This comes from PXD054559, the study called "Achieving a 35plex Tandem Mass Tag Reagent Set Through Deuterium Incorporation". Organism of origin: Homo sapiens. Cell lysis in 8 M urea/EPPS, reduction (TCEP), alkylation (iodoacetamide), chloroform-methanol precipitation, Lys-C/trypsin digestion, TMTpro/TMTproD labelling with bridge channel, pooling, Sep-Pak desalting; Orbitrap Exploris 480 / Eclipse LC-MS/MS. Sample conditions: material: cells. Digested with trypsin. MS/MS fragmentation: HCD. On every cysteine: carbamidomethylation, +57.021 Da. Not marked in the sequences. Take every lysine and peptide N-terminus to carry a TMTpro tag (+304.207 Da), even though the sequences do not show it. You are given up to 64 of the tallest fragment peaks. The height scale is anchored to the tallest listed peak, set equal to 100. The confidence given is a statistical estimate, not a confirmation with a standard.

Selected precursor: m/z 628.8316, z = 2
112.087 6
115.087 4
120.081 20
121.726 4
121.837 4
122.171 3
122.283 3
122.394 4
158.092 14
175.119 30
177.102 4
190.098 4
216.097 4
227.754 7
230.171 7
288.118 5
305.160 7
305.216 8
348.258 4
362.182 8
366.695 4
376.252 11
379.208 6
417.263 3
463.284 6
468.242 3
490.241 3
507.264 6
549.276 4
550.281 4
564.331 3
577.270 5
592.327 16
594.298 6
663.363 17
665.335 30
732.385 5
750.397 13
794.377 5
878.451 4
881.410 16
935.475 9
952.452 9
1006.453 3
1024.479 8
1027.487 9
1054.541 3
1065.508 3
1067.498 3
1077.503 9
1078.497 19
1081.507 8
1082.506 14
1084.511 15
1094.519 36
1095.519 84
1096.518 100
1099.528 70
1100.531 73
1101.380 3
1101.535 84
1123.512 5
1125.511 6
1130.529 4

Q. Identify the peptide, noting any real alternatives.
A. ASEASQGFR
Posterior probability: 0.99

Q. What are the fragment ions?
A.
| m/z | ion |
|---|---|
| 175.119 | y1 |
| 379.208 | y3 |
| 507.264 | y4 |
| 594.298 | y5 |
| 665.335 | y6 |
| 794.377 | y7 |
| 881.410 | y8 |
| 376.252 | b1 |
| 463.284 | b2 |
| 592.327 | b3 |
| 663.363 | b4 |
| 750.397 | b5 |
| 878.451 | b6 |
| 935.475 | b7 |
| 158.092 | y1-NH3 |
| 305.160 | y2-NH3 |
| 362.182 | y3-NH3 |
| 490.241 | y4-NH3 |
| 577.270 | y5-NH3 |
| 732.385 | b5-H2O |
| 1065.508 | b8-NH3 |
| 348.258 | a1 |
| 564.331 | a3 |
| 288.118 | int(SEA) |
| 112.087 | R-NH3 immonium |
| 120.081 | F immonium |
| 305.216 | cleaved tag |

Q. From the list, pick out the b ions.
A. b1, b2, b3, b4, b5, b6 and b7.

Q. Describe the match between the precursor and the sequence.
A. The m/z should be 628.8314 in theory, so the error is +0.4 ppm.

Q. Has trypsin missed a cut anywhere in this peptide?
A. Missed cleavages: none.

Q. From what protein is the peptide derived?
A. E3 ubiquitin-protein ligase MARCHF7 (MARCHF7, Q9H992), residues 341 to 349.